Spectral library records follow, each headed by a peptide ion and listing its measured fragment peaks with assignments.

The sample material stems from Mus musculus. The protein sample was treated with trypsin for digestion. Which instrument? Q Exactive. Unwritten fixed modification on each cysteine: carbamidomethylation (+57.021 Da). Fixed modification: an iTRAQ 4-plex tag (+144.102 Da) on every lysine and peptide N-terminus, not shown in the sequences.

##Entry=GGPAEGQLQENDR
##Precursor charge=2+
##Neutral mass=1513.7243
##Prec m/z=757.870
pic 112.087 / 17.4 [Imm-R-NH3]
pic 158.092 / 17.7 [y1-NH3]
pic 167.056 / 22.6
pic 174.135 / 33.2 [a1]
pic 175.119 / 100.0 [y1]
pic 202.129 / 16.9 [b1]
pic 225.043 / 13.3
pic 231.157 / 16.5 [a2]
pic 239.095 / 18.5
pic 239.161 / 12.7
pic 242.150 / 6.5 [internal QL]
pic 259.152 / 27.5 [b2]
pic 273.120 / 5.9 [y2-NH3]
pic 299.062 / 65.5
pic 328.210 / 13.0 [a3]
pic 344.976 / 14.3
pic 359.028 / 39.7
pic 387.162 / 6.8 [y3-NH3]
pic 399.247 / 35.5 [a4]
pic 404.188 / 24.5 [y3]
pic 427.242 / 36.4 [b4]
pic 528.293 / 20.6 [a5]
pic 533.232 / 15.9 [y4]
pic 556.285 / 34.5 [b5]
pic 613.304 / 18.5 [b6]
pic 630.332 / 13.6
pic 661.288 / 12.9 [y5]
pic 741.364 / 37.9 [b7]
pic 749.359 / 12.4 [prec-NH3++]
pic 774.376 / 20.8 [y6]
pic 854.450 / 11.7 [b8]
pic 959.453 / 68.5 [y8]
pic 1070.486 / 6.5 [y9-H2O]
pic 1088.490 / 17.0 [y9]
pic 1159.533 / 7.2 [y10]
pic 1256.580 / 14.1 [y11]
pic 1257.600 / 8.7
pic 1313.602 / 18.8 [y12]
pic 1353.600 / 12.0
pic 1370.631 / 61.5
//
Confidence in the match: almost certain

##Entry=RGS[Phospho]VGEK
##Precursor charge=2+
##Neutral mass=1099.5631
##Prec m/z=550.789
pic 110.072 / 3.7
pic 138.066 / 1.9
pic 145.109 / 4.8 [intact tag]
pic 145.114 / 6.3
pic 198.107 / 5.5
pic 200.111 / 3.1
pic 201.114 / 6.5
pic 228.185 / 2.0
pic 291.216 / 14.4 [y1]
pic 301.211 / 1.9 [b1]
pic 410.229 / 1.9
pic 427.255 / 5.7 [b3-H3PO4]
pic 441.242 / 6.1
pic 441.746 / 6.7
pic 450.248 / 2.8
pic 477.281 / 8.1 [y3]
pic 487.805 / 9.1
pic 490.231 / 2.0
pic 492.795 / 6.9
pic 493.289 / 18.3
pic 501.303 / 7.4
pic 501.802 / 100.0 [prec-H3PO4++]
pic 502.796 / 3.6
pic 510.305 / 2.6
pic 510.807 / 35.2
pic 545.268 / 2.1
pic 576.350 / 5.4 [y4]
pic 645.371 / 5.3 [y5-H3PO4]
pic 659.310 / 2.8
pic 684.396 / 2.9
pic 702.394 / 8.9 [y6-H3PO4]
pic 712.387 / 3.8 [b6-H3PO4]
pic 713.376 / 2.7
pic 730.398 / 14.2
pic 747.423 / 4.5
pic 748.417 / 2.3
pic 841.466 / 6.7
pic 858.492 / 16.3
pic 876.502 / 3.1
pic 887.492 / 7.4
//
Confidence in the match: almost certain

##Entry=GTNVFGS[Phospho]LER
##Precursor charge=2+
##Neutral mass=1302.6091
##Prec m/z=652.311
pic 102.055 / 13.5 [Imm-E]
pic 110.072 / 50.7
pic 112.087 / 15.8 [Imm-R-NH3]
pic 120.081 / 44.6 [Imm-F]
pic 136.076 / 12.1
pic 145.109 / 24.1 [intact tag]
pic 158.093 / 17.2 [y1-NH3]
pic 174.135 / 18.8 [a1]
pic 175.119 / 100.0 [y1]
pic 202.130 / 19.1 [b1]
pic 212.139 / 16.3
pic 240.134 / 6.7
pic 269.125 / 12.6
pic 291.215 / 15.1
pic 303.177 / 13.1 [b2]
pic 348.235 / 20.5
pic 373.195 / 7.1
pic 389.226 / 13.4 [a3]
pic 417.222 / 85.3 [b3]
pic 417.246 / 9.4 [y3]
pic 418.202 / 6.2
pic 437.748 / 15.7
pic 447.306 / 13.8
pic 488.294 / 45.5 [a4]
pic 516.290 / 59.9 [b4]
pic 543.289 / 31.7 [y5-H3PO4]
pic 594.317 / 13.4
pic 594.814 / 18.7
pic 603.323 / 73.4 [prec-H3PO4++]
pic 612.328 / 9.2
pic 612.830 / 11.7
pic 663.359 / 15.6 [b5]
pic 674.331 / 6.2
pic 690.357 / 59.5 [y6-H3PO4]
pic 700.341 / 11.4
pic 789.424 / 28.4 [y7-H3PO4]
pic 799.408 / 6.4
pic 903.467 / 20.5 [y8-H3PO4]
pic 1004.518 / 20.9 [y9-H3PO4]
pic 1061.536 / 88.9
//
Confidence in the match: almost certain

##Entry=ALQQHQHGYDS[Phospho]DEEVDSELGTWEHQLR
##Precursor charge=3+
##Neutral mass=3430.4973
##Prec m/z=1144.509
pic 110.072 / 100.0 [Imm-H]
pic 145.109 / 24.0 [intact tag]
pic 175.119 / 72.7 [y1]
pic 188.150 / 13.7 [a1]
pic 195.088 / 23.1 [internal HG]
pic 216.145 / 38.6 [b1]
pic 239.162 / 13.5
pic 249.098 / 23.9
pic 266.124 / 24.6 [internal QH]
pic 288.203 / 27.4 [y2]
pic 291.216 / 19.6
pic 329.231 / 27.4 [b2]
pic 416.262 / 26.5 [y3]
pic 457.290 / 76.4 [b3]
pic 480.268 / 22.2
pic 522.775 / 40.9 [b8++]
pic 553.322 / 70.2 [y4]
pic 585.347 / 57.2 [b4]
pic 590.306 / 12.2
pic 590.807 / 18.0
pic 604.310 / 22.1 [b9++]
pic 661.820 / 52.6 [b10++]
pic 682.361 / 39.0 [y5]
pic 694.409 / 30.1 [a5]
pic 722.408 / 38.4 [b5]
pic 739.431 / 22.7
pic 753.845 / 70.4 [b12-H3PO4++]
pic 804.367 / 13.1
pic 818.365 / 30.2 [b13-H3PO4++]
pic 850.466 / 59.7 [b6]
pic 868.440 / 36.1 [y6]
pic 882.885 / 37.1 [b14-H3PO4++]
pic 969.492 / 24.7 [y7]
pic 987.522 / 22.4 [b7]
pic 1026.511 / 97.1 [y8]
pic 1139.592 / 34.9 [y9]
pic 1268.629 / 13.3 [y10]
pic 1269.636 / 13.8 [y10 M+1]
pic 1355.656 / 33.6 [y11]
pic 1471.692 / 13.1
//
Confidence in the match: almost certain

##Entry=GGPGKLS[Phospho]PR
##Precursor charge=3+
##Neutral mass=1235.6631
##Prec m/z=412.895
pic 110.072 / 7.2
pic 112.087 / 15.1 [Imm-R-NH3]
pic 140.082 / 6.0
pic 145.110 / 12.1 [intact tag]
pic 158.093 / 8.9 [y1-NH3]
pic 161.105 / 5.1
pic 163.120 / 5.0
pic 174.135 / 10.0 [a1]
pic 175.119 / 68.0 [y1]
pic 202.129 / 10.6 [b1]
pic 255.146 / 10.0 [y2-NH3]
pic 259.152 / 7.8 [b2]
pic 272.172 / 84.5 [y2]
pic 301.142 / 13.2
pic 312.867 / 23.7
pic 324.166 / 5.3
pic 329.217 / 14.6
pic 341.193 / 6.5 [y3-H3PO4]
pic 342.717 / 5.9
pic 343.215 / 49.6 [b5++]
pic 379.902 / 6.5
pic 380.236 / 100.0 [prec-H3PO4+++]
pic 385.759 / 13.9
pic 386.240 / 32.6
pic 399.759 / 9.1 [b6++]
pic 430.253 / 6.5
pic 433.768 / 5.7
pic 434.268 / 43.1 [b7-H3PO4++]
pic 440.778 / 12.3 [y7-H3PO4++]
pic 443.275 / 11.6
pic 454.278 / 5.8 [y4-H3PO4]
pic 468.797 / 7.7
pic 469.288 / 13.3 [y8-H3PO4++]
pic 491.307 / 6.2
pic 497.800 / 78.5
pic 506.807 / 17.5
pic 541.321 / 15.0
pic 723.425 / 16.4
pic 793.467 / 6.1
pic 850.489 / 19.2
//
Confidence in the match: almost certain